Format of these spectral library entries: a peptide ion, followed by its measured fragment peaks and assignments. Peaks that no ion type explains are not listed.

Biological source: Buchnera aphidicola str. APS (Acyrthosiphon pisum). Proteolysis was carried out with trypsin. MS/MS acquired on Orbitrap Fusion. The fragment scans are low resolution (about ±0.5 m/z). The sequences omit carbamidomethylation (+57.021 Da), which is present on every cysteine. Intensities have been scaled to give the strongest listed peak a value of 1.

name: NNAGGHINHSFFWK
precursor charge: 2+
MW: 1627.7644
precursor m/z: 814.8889
        mz        int assignment
    120.09       0.40     imm(F)
    129.17       0.55     y1-H2O
    147.14       0.49         y1
    159.02       0.91     imm(W)
    201.20       0.22         a2
    212.14       0.21     b2-NH3
    229.09       0.79         b2
    300.11       0.38         b3
    333.20       1.00         y2
    480.39       0.47         y3
    551.26       0.58         b6
    552.19       0.18     b6 13C
    627.39       0.57         y4
    628.57       0.23     y4 13C
    648.98       0.47     b12 2+
    664.30       0.34         b7
    665.59       0.56     y11 2+
    700.96       0.50     y12 2+
    714.41       0.28         y5
    851.49       0.27         y6
    965.49       0.38         y7
    966.51       0.20     y7 13C
   1002.46       0.25        b10
   1149.64       0.19        b11
   1215.62       0.21         y9
   1296.70       0.19        b12
   1329.80       0.31        y11
   1330.75       0.30    y11 13C
Posterior probability: 0.99

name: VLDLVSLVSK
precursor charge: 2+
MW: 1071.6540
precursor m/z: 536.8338
        mz        int assignment
    129.14       0.08     y1-H2O
    147.15       0.09         y1
    185.11       1.00         a2
    213.14       0.24         b2
    234.09       0.17         y2
    328.15       0.40         b3
    333.24       0.07         y3
    413.33       0.09         a4
    429.29       0.04     y4-NH3
    441.21       0.08         b4
    446.26       0.08         y4
    533.39       0.28         y5
    534.37       0.11     y5 13C
    627.47       0.03         b6
    632.53       0.25         y6
    745.50       0.21         y7
    746.46       0.10     y7 13C
    860.56       0.71         y8
    861.64       0.45     y8 13C
    973.66       0.17         y9
    974.62       0.09     y9 13C
Posterior probability: 0.99

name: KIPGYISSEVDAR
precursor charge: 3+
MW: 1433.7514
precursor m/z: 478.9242
        mz        int assignment
    136.04       0.32     imm(Y)
    157.15       0.11     y1-H2O
    175.14       0.28         y1
    224.19       0.07     b2-H2O
    229.17       0.09     y2-NH3
    242.29       0.10         b2
    246.15       1.00         y2
    344.26       0.11     y3-NH3
    361.16       0.22         y3
    396.27       0.10         b4
    460.32       0.34         y4
    461.20       0.12     y4 13C
    531.40       0.23         a5
    542.38       0.11     b5-NH3
    559.40       0.33         b5
    560.38       0.10     b5 13C
    589.41       0.22         y5
    590.34       0.09     y5 13C
    676.43       0.45         y6
    677.41       0.11     y6 13C
    763.42       0.74         y7
    764.39       0.22     y7 13C
Posterior probability: 0.99